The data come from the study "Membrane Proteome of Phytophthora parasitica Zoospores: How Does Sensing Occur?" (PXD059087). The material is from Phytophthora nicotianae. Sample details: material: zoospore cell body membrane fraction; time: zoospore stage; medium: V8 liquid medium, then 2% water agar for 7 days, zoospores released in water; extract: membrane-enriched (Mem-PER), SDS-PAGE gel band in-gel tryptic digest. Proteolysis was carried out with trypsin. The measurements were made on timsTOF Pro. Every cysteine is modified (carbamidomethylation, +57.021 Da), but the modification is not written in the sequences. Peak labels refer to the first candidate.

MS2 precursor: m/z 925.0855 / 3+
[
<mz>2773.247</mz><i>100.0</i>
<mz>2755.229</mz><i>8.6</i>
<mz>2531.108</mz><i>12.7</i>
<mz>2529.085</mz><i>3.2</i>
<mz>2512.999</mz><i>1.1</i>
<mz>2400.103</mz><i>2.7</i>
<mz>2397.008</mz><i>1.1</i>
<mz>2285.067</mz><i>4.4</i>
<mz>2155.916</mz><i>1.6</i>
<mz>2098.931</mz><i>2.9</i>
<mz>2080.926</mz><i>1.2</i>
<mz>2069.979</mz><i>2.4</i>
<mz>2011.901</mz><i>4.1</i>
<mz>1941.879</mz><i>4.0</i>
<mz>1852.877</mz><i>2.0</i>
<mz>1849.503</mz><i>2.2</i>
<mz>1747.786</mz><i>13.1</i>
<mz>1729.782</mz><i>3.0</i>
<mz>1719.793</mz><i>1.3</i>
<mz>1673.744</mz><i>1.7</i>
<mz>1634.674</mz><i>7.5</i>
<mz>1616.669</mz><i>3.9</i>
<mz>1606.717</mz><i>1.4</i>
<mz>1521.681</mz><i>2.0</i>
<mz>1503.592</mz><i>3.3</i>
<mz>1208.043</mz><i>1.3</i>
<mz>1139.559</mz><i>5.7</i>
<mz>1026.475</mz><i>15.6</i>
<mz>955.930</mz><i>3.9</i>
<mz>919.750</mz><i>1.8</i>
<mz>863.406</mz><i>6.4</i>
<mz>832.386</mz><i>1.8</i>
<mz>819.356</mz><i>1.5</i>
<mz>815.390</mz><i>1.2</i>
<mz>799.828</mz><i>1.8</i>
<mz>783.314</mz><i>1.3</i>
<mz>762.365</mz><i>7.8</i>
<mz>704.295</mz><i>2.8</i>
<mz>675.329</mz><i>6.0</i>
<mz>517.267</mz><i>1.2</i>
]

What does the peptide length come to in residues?
25 residues.

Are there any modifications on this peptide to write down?
No modification to report.

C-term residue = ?
Lysine, written K.

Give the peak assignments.
517.27 → y5
675.33 → y7 +GT
762.37 → y8 +S
863.41 → y9 +T
1026.48 → y10 +Y
1139.56 → y11 +I
1673.74 → y15
1941.88 → y18 +PGN
2069.98 → y19 +K
2285.07 → y21 +SQ
2400.10 → y22 +D
2531.11 → y23 +M
704.30 → b6
832.39 → b7 +K
1634.67 → b14
1747.79 → b15 +I
955.93 → b16(2+) +Y
2011.90 → b17 +T
2098.93 → b18 +S
2155.92 → b19 +G
1208.04 → b22(2+) +TTG
1503.59 → b13-H2O
1616.67 → b14-H2O
1729.78 → b15-H2O
2080.93 → b18-H2O
2397.01 → b22-H2O
1606.72 → a14
1719.79 → a15
2773.25 → prec

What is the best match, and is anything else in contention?
EIMDSQKPGNCCTLIYTSGTTGDPK
Certainty: 99%
Could also be: none

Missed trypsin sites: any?
None present.

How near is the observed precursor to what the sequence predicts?
Compared with the calculated m/z (925.0874), the error amounts to -2.1 ppm.

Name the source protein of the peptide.
AMP-dependent synthetase/ligase domain-containing protein (L917_20861, W2JZE6), residues 195 to 219 (not unique: other genes encoding it, 2).

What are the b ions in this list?
b6, b7, b14, b15, b16, b17, b18, b19 and b22.